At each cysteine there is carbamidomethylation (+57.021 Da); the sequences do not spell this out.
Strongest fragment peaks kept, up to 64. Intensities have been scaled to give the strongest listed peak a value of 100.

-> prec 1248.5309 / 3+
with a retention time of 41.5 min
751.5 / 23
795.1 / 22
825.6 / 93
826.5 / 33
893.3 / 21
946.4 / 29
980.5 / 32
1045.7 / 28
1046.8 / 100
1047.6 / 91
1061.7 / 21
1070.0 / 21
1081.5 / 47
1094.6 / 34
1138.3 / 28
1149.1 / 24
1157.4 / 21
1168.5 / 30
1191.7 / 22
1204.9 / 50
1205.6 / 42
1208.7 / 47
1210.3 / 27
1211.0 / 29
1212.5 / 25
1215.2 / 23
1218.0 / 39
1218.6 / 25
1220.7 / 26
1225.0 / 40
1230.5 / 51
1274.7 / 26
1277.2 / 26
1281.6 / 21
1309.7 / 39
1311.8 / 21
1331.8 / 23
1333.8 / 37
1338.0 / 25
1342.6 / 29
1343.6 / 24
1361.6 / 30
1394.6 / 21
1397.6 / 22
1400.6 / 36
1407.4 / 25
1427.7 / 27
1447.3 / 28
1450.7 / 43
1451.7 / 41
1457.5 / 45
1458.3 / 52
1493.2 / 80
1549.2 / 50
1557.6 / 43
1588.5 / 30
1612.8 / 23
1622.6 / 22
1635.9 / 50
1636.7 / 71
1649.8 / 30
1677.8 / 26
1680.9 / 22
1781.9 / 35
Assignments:
1046.8 b18²⁺
1094.6 b19-H2O²⁺
1149.1 y20²⁺
1208.7 y11
1211.0 y32³⁺
1218.0 b21²⁺
1309.7 y12
1331.8 b24-H2O²⁺
1342.6 y23²⁺
1397.6 b25²⁺
1457.5 y25²⁺
1493.2 y26²⁺
1557.6 y27²⁺
1622.6 y28²⁺
Peptide: ISDGQEEADDEEEEEEEEITKTSGNPKHDPEDL
Est. probability: 0.90
Mods: none
Calculated mass: 3742.5613 Da
Bond coverage: 11 of 32
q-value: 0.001
From protein: Protein canopy homolog 4 (Cnpy4, Q8BQ47)
Protein positions: 213-245
Neutral mass: 3742.571 Da

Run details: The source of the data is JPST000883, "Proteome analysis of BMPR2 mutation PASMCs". The sample comes from Mus musculus. Conditions of this sample: material: pulmonary artery smooth muscle cells; treatment: hypoxia. The peptides come from proteins digested with trypsin. Analysis was carried out on Orbitrap Fusion ETD. Fragments were measured at unit resolution, so match them within 0.5 m/z.